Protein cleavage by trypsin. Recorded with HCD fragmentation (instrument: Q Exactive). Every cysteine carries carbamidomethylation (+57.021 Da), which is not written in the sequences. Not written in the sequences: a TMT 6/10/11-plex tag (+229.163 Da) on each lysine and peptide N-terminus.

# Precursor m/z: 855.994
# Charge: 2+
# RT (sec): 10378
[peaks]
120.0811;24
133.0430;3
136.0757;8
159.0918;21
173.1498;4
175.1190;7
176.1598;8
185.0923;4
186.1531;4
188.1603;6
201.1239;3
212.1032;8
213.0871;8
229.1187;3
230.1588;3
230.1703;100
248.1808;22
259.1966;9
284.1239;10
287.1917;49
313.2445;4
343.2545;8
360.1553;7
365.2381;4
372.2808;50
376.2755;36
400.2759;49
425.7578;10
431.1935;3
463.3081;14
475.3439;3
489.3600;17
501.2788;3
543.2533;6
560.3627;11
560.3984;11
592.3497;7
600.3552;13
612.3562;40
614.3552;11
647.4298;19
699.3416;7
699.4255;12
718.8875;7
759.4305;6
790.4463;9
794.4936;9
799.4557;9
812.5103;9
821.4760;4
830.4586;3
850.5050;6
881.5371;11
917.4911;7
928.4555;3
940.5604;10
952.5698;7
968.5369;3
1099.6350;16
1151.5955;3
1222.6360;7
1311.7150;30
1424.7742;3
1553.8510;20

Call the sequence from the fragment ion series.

Neutral precursor mass: 1709.973 Da, from m/z 855.994 at charge 2+.

y ions in order from the C-terminus, measured from water plus a proton (19.018):
y2 489.3600: +470.3422 = a mass that would fit K(+229.16) + L/I
y3 560.3984: +71.0384 = A
y4 647.4298: +87.0314 = S
y5 794.4936: +147.0638 = F
y6 881.5371: +87.0435 = S
y7 952.5698: +71.0327 = A
y8 1099.6350: +147.0652 = F
y10 1311.7150: +212.0800 = a mass that would fit D + P
Remainder from the last y ion to MH+: 399.27 = a mass that would fit A + V, or G + L/I, after taking off the terminal +229.16

b ladder, starting at 1.007 for a proton, read from the N-terminus:
b1 287.1917: +286.1844 = G with the terminal +229.16
b2 400.2759: +113.0842 = L/I
b4 612.3562: +212.0803 = a mass that would fit D + P
b5 759.4305: +147.0743 = F
b6 830.4586: +71.0281 = A
b7 917.4911: +87.0325 = S
b9 1151.5955: +234.1044 = a mass that would fit A + Y, or F + S, or H + P
b10 1222.6360: +71.0405 = A
From the final b ion to the whole peptide (MH+ minus water): 470.33 = a mass that would fit K(+229.16) + L/I

So far the sequence reads GL[212.0803]FASFSA[470.3422], with masses in place of the unread parts. Any L could be I.

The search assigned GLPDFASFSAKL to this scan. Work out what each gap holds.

- PD: calculated 212.080, observed 212.0803
- K[+229.1629]L: calculated 470.342, observed 470.3422
Whole peptide: calculated 1709.976 Da, measured 1709.973.

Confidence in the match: almost certain, 99%
What each peak is:
489.3600,y2
560.3984,y3
647.4298,y4
794.4936,y5
881.5371,y6
952.5698,y7
1099.6350,y8
1311.7150,y10
287.1917,b1
400.2759,b2
612.3562,b4
759.4305,b5
830.4586,b6
917.4911,b7
1151.5955,b9
1222.6360,b10
790.4463,b11++
259.1966,a1
372.2808,a2
185.0923,internal PD-CO
213.0871,internal PD
360.1553,internal PDF
431.1935,internal PDFA
120.0811,Imm-F
230.1703,cleaved tag